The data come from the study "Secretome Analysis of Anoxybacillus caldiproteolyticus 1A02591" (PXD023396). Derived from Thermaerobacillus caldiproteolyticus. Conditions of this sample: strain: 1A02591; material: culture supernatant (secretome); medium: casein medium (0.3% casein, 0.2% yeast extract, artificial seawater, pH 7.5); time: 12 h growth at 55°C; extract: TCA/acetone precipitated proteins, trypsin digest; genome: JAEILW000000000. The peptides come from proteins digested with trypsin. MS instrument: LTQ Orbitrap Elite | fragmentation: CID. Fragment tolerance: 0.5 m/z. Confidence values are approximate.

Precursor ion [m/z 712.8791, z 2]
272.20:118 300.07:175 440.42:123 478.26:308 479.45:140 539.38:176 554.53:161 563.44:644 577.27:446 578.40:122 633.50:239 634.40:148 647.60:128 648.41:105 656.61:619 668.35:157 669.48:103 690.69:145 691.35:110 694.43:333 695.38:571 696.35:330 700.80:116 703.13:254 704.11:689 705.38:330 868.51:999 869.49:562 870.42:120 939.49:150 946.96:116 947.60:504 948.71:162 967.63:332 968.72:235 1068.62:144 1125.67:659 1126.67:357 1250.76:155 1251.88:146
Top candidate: LWGTVYKVTSDR
ID confidence: almost certain, 99%
Next best: none close
Mods: none | Molecular formula: C65H101N17O19 | Error: -1.6 ppm | Intensity explained: 73% | Cleavages seen: 9 of 11 | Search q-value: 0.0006 | Protein: Uncharacterized protein (HNR31_002583, A0A7V9Z882) | Residues: 107-118 | Precursor neutral mass: 1423.744 Da | Residues the ladder does not order: T9-D11
Assignments:
272.20 → a2+ or y2-H2O+
300.07 → b2+
440.42 → b4-H2O+
478.26 → y4+
539.38 → b5-H2O+
554.53 → y10-H2O++
563.44 → y10++
577.27 → y5+
578.40 → y5+ M+1
647.60 → y11-H2O++
656.61 → y11++
704.11 → parent-H2O++
705.38 → y6+
868.51 → y7+
869.49 → y7+ M+1
947.60 → b8+
948.71 → b8+ M+1
967.63 → y8+
968.72 → y8+ M+1
1068.62 → y9+
1125.67 → y10+
1126.67 → y10+ M+1
1250.76 → b11+
1251.88 → b11+ M+1